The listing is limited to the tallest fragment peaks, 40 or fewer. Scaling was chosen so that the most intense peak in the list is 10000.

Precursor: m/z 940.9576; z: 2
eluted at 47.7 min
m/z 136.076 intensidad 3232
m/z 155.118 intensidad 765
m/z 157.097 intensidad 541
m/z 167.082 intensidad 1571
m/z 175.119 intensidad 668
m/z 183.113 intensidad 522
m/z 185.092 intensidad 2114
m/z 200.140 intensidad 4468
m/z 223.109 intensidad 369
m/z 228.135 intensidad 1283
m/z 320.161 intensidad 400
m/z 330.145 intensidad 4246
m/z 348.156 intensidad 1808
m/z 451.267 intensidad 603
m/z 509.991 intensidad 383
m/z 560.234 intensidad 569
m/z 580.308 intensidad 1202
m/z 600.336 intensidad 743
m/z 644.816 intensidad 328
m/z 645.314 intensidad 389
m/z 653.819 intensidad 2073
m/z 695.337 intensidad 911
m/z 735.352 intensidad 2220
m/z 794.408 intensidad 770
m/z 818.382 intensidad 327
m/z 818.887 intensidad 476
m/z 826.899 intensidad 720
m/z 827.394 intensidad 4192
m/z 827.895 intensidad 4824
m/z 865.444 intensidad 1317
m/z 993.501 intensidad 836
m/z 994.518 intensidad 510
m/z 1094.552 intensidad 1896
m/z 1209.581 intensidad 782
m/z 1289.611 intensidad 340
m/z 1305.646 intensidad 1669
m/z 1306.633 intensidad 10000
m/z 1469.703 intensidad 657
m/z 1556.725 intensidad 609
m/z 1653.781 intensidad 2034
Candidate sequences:
1. NIPSYPDTQAVN[Deamidated]EYLR, probability 99%
Modifications: deamidation on N12 | Chemical formula: C83H125N21O29 | Monoisotopic mass: 1879.8952 Da | Protein: Alsin (ALS2, Q96Q42) | Position in protein: 335-350 | Organism: Homo sapiens | Measured neutral mass: 1879.901 Da
Assignments:
175.119	y1
451.267	y3
580.308	y4
695.337	y5
794.408	y6
865.444	y7
993.501	y8
1094.552	y9
1209.581	y10
1306.633	y11
653.819	y11(2+)
1469.703	y12
735.352	y12(2+)
1556.725	y13
1653.781	y14
827.394	y14(2+)
228.135	b2
1289.611	y11-NH3
644.816	y11-H2O(2+)
818.382	y14-H2O(2+)
818.887	y14-NH3(2+)
200.140	a2
157.097	internal PS-CO
167.082	internal PS-H2O
185.092	internal PS
330.145	internal PSY-H2O
348.156	internal PSY
560.234	internal PSYPD
136.076	imm. Y
645.314	y11-H2O(2+) 13C
827.895	y14(2+) 13C

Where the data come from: Sample source (organism): Homo sapiens. The peptides result from digestion with trypsin. The experiment used HCD for fragmentation.